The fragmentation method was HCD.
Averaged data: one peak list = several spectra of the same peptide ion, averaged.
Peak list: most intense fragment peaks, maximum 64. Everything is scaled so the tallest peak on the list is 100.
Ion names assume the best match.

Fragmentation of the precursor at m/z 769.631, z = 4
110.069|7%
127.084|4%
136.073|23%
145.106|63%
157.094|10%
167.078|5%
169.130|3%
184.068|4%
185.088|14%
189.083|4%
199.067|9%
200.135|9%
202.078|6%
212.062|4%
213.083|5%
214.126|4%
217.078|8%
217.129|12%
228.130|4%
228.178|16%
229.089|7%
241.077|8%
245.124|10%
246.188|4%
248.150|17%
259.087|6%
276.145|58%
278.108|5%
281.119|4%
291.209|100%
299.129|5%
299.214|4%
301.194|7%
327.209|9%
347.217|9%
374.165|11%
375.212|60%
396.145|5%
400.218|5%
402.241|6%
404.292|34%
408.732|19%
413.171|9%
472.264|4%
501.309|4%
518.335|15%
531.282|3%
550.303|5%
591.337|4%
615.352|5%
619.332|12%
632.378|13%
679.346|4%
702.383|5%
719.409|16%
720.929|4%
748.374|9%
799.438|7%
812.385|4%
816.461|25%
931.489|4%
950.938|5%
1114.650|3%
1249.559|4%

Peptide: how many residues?
22 residues in total.

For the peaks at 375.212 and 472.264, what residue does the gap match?
The gap comes to 97.052. The residue that fits is proline (P), residue mass 97.053.

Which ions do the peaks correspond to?
291.21 is y1 +K[+144.1021], 404.29 is y2 +I, 518.34 is y3 +N, 632.38 is y4 +N, 719.41 is y5 +S, 816.46 is y6 +P, 408.73 is y6++, 931.49 is y7 +D, 276.15 is b1 +[+144.1021]-M, 375.21 is b2 +V, 472.26 is b3 +P, 619.33 is b4 +F, 748.37 is b5 +E, 812.39 is b11++, 950.94 is b13++ +YN, 501.31 is y3-NH3, 615.35 is y4-NH3, 702.38 is y5-NH3, 799.44 is y6-NH3, 400.22 is y6-NH3++, 248.15 is a1, 347.22 is a2, 591.34 is a4, 157.09 is internal PS-CO, 167.08 is internal PS-H2O, 184.07 is internal SN-H2O, 185.09 is internal PS, 189.08 is internal ES-CO, 199.07 is internal ES-H2O, 200.14 is internal NL-CO, 202.08 is internal SN, 213.08 is internal DP, 217.08 is internal ES, 217.13 is internal PF-CO, 228.13 is internal NL, 229.09 is internal NN, 241.08 is internal EE-H2O, 245.12 is internal PF, 259.09 is internal EE, 278.11 is internal YN, 281.12 is internal PSN-H2O, 299.13 is internal PSN, 374.17 is internal PFE, 402.24 is internal EK[+144.1021], 413.17 is internal PSNN, 531.28 is internal EEK[+144.1021], 550.30 is internal K[+144.1021]YN, 679.35 is internal EK[+144.1021]YN, 136.07 is Y immonium, 145.11 is whole tag

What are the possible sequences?
[+144.1021]-MVPFESEEEEK[+144.1021]YNLMDPSNNIK[+144.1021] (confident)

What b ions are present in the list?
b1, b2, b3, b4, b5, b11 and b13.